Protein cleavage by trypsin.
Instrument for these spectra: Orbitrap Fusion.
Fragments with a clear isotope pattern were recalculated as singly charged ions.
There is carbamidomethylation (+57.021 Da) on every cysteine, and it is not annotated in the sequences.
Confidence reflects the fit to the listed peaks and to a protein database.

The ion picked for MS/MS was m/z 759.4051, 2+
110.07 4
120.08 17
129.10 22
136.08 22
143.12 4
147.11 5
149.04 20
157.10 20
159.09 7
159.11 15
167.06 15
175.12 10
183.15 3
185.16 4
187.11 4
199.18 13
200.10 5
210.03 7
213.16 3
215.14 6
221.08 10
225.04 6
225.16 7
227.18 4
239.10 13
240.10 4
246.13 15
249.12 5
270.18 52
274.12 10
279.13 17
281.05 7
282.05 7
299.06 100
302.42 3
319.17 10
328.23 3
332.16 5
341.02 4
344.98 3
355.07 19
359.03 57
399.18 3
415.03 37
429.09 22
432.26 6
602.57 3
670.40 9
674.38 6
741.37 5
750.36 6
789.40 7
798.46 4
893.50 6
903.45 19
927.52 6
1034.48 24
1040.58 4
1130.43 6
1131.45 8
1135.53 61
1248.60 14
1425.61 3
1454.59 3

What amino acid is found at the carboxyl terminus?
It is arginine (R).

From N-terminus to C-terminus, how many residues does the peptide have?
A total of 14 residues.

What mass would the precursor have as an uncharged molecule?
In daltons, 1516.796, from (m/z − 1.00728) × 2.

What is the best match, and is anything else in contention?
* GVLITMNDEILSGR - 0.99

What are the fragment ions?
1135.53,y10+
270.18,b3+
1034.48,y9+
129.10,a2+
157.10,b2+
903.45,y8+
1248.60,y11+
175.12,y1+
319.17,y3+
789.40,y7+
432.26,y4+
674.38,y6+

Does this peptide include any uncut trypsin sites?
None.